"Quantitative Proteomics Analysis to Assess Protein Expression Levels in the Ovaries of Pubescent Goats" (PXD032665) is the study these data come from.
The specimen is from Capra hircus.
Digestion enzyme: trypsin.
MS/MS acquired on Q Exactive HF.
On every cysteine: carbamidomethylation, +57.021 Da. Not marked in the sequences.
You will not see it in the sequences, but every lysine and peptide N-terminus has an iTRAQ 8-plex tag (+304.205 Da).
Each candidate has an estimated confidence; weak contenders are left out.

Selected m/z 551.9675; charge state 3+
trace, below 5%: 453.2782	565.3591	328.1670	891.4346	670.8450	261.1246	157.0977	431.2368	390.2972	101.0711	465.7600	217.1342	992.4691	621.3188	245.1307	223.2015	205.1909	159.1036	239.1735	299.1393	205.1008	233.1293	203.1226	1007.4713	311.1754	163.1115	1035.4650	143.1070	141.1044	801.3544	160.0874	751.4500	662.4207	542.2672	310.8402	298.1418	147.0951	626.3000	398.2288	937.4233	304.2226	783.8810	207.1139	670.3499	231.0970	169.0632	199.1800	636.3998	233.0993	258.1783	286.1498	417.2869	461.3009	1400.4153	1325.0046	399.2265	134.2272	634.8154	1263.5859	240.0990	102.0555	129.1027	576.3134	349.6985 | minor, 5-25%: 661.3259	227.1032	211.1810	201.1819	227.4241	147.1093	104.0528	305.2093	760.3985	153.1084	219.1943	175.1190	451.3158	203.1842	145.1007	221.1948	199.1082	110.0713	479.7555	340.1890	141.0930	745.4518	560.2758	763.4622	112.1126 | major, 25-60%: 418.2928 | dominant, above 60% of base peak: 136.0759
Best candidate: LPFTMVTEQQR
Estimated confidence: 0.99
Alternative assignments: nothing close
Modified residues: only the fixed ones; Formula: C66[13C]7H120N19[15N]O21S; Monoisotopic mass: 1652.8863 Da; Mass error: -3.4 ppm; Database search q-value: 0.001; Source protein: ADAMTS like 1 (ADAMTSL1, A0A452G5L6); Residues: 1067-1077
Peaks accounted for:
imm Q 101.0711
imm E 102.0555
imm M 104.0528
y1 175.1190
y2-NH3 286.1498
a1 390.2972
b1 418.2928
y3 431.2368
y4-H2O 542.2672
y4 560.2758
y5 661.3259
b3 662.4207
b4-H2O 745.4518
y6 760.3985
b4 763.4622
y7 891.4346
y8 992.4691